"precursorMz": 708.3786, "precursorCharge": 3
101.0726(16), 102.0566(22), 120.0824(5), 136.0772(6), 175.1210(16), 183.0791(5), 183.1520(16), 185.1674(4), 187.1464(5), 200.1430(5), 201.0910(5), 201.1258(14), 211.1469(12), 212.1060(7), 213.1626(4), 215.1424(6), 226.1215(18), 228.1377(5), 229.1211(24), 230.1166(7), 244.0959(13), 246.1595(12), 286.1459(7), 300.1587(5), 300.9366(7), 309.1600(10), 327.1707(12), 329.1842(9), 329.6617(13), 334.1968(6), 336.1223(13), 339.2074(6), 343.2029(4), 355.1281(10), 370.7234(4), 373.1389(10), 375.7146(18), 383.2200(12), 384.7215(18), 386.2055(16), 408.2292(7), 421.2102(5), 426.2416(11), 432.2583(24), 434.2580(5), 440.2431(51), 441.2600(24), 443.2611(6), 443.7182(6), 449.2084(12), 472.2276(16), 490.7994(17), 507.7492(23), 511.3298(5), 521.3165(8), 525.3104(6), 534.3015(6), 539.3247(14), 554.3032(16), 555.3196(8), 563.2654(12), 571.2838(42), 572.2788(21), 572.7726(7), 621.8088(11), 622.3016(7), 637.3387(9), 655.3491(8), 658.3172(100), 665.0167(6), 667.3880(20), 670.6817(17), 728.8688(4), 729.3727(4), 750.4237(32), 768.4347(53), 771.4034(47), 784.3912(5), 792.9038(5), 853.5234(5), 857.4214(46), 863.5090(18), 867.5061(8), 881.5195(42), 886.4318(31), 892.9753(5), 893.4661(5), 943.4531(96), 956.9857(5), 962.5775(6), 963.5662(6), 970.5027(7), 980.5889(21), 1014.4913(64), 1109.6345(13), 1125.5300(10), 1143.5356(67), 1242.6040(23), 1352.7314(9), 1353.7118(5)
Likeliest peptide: PLQTVQTLVEAGDLSMGHAR
Confidence: 0.50
Runners-up: LPQTVQTLVEAGDLSMGHAR - 0.25
The order of two neighbouring residues is in doubt.
Fragment annotation for the first candidate:
- 175.12: y(1) +R
- 246.16: y(2) +A
- 383.22: y(3) +H
- 440.24: y(4) +G
- 571.28: y(5) +M
- 286.15: y(5)^2
- 658.32: y(6) +S
- 329.66: y(6)^2
- 771.40: y(7) +L
- 386.21: y(7)^2
- 886.43: y(8) +D
- 443.72: y(8)^2
- 943.45: y(9) +G
- 472.23: y(9)^2
- 1014.49: y(10) +A
- 507.75: y(10)^2
- 1143.54: y(11) +E
- 1242.60: y(12) +V
- 621.81: y(12)^2
- 728.87: y(14)^2 +TL
- 792.90: y(15)^2 +Q
- 956.99: y(18)^2 +QTV
- 211.15: b(2) +PL
- 339.21: b(3) +Q
- 539.32: b(5) +TV
- 667.39: b(6) +Q
- 768.43: b(7) +T
- 881.52: b(8) +L
- 980.59: b(9) +V
- 1109.63: b(10) +E
- 1352.73: b(13) +AGD
- 1125.53: y(11)-H2O
- 563.27: y(11)-H2O^2
- 784.39: y(15)-NH3^2
- 521.32: b(5)-H2O
- 750.42: b(7)-H2O
- 863.51: b(8)-H2O
- 962.58: b(9)-H2O
- 963.57: b(9)-NH3
- 183.15: a(2)
- 511.33: a(5)
- 853.52: a(8)
- 183.08: internal EA-H2O
- 185.17: internal LV-CO
- 187.15: internal TL-CO
- 200.14: internal VQ-CO
- 201.09: internal EA
- 201.13: internal TV
- 212.11: internal QT-H2O
- 213.16: internal LV
- 215.14: internal TL
- 228.14: internal VQ
- 229.12: internal VE
- 230.12: internal QT
- 244.10: internal AGD
- 300.16: internal VEA
- 329.18: internal QTV
- 343.20: internal LQT
- 373.14: internal EAGD
- 101.07: immonium Q
- 102.06: immonium E
- 729.37: y(14)^2 13C

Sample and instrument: Conditions of this sample: material: bacterial cells; medium: meat simulation medium; time: exponential growth phase. Peptides were generated by digestion with trypsin. Mass spectrometer Q Exactive HF-X, fragmentation HCD.